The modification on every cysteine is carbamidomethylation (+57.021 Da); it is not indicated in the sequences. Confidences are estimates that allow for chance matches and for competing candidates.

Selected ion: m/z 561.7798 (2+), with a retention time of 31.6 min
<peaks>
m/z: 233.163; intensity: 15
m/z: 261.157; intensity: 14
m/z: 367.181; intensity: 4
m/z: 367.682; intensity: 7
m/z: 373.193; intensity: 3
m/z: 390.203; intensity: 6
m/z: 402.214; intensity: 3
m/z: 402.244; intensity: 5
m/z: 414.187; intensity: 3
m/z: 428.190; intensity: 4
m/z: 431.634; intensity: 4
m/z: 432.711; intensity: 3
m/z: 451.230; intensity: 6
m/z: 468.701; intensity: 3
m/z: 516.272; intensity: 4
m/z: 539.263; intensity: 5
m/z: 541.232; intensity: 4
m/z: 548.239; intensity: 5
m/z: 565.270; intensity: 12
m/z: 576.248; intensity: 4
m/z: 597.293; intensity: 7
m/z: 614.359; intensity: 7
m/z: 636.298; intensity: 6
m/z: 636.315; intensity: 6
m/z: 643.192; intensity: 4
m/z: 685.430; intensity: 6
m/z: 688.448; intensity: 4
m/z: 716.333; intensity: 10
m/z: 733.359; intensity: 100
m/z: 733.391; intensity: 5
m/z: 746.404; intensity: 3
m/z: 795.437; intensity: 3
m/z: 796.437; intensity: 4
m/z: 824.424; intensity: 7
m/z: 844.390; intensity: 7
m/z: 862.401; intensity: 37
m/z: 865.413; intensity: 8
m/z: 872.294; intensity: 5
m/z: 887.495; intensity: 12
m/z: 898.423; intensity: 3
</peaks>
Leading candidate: FLEPANFER (confident, 99%)
Chemical formula: C52H75N13O15
Bonds covered: 5 of 8
Protein match: GST / metaxin-like protein (CCNA_02396, A0A0H3CAC5)
Protein's organism: Caulobacter vibrioides
Residues the ladder does not order: F1-L2, F7-R9
Fragment ions: a2 at 233.163, b2 at 261.157, y6^2 at 367.181, b3 at 390.203, y3 at 451.230, y4-17 at 548.239, y4 at 565.270, y5 at 636.315, y6-17 at 716.333, y6 at 733.359, y7-18 at 844.390, y7 at 862.401

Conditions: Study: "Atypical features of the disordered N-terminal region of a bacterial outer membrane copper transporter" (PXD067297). Organism of origin: Caulobacter vibrioides NA1000. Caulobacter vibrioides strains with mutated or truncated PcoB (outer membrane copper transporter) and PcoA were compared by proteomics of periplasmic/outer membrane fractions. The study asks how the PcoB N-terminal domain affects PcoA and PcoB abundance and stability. Sample conditions: strain: NA1000; medium: PYE. Digestion was done with trypsin. The instrument used was timsTOF Pro.